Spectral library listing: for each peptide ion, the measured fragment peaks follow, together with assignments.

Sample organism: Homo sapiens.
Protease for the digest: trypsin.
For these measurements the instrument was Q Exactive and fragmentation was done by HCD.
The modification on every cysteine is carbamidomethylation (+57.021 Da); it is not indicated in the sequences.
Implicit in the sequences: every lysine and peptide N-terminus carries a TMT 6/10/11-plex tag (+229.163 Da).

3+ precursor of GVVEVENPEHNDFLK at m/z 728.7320
```text
102.055 15 "Imm-E"
110.072 100 "Imm-H"
120.081 25 "Imm-F"
136.076 12
175.120 15
200.140 12
230.171 55 "intact tag"
244.166 13
297.157 17
315.167 25
322.188 21
376.277 70 "y1"
400.278 11
446.741 17
447.314 36
489.363 13 "y2"
518.354 12
523.346 20
544.805 12
595.294 16
601.346 12
614.375 30 "b4"
633.383 12
636.430 16 "y3"
686.412 15
713.442 16 "b5"
717.399 23
751.458 13 "y4"
755.416 22
788.437 25
815.454 15
842.485 19 "b6"
847.380 20
865.498 24 "y5"
878.451 28
889.454 13
892.476 12
956.528 25 "b7"
994.451 10
1027.533 68
```
ID confidence: 99%

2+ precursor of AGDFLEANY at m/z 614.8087
```text
102.056 35 "Imm-E"
103.054 6
110.072 36
120.081 100 "Imm-F"
136.076 20 "Imm-Y"
165.055 4
175.119 6
182.082 5 "y1"
186.088 4
213.086 5
221.129 8
230.171 32 "intact tag"
233.165 4
241.081 5
253.093 8
262.071 6
304.131 4
328.078 4
375.276 4
376.277 96
473.257 42 "b3"
473.329 15
489.361 64
496.178 4
572.228 9
592.331 6 "a4"
600.226 12
620.325 48 "b4"
636.430 20
705.420 10 "a5"
715.252 16
733.409 24 "b5"
737.475 7
801.292 4
829.294 13
834.454 6 "a6"
862.454 16 "b6"
958.337 16
1087.382 7
1170.416 5
```
ID confidence: 99%

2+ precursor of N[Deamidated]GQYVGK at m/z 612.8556
```text
102.055 6
110.072 21
136.076 22 "Imm-Y"
173.150 6
175.119 21
230.171 100 "intact tag"
235.120 5
248.182 18
273.213 23
301.208 6
345.199 63 "b1"
351.734 5
359.215 5
376.277 42 "y1"
433.300 27 "y2"
460.259 12
468.238 24
503.757 6
530.275 6 "b3"
532.369 9 "y3"
561.325 5
581.831 10
623.322 4
651.314 13
680.350 15
693.340 10 "b4"
695.433 6 "y4"
781.387 5
792.408 5 "b5"
809.385 5
880.517 41 "y6"
881.502 17
924.413 12
995.525 10
1049.573 5
1050.527 5
1065.554 12
1066.569 30
1067.574 40
1071.571 11
```
ID confidence: 99%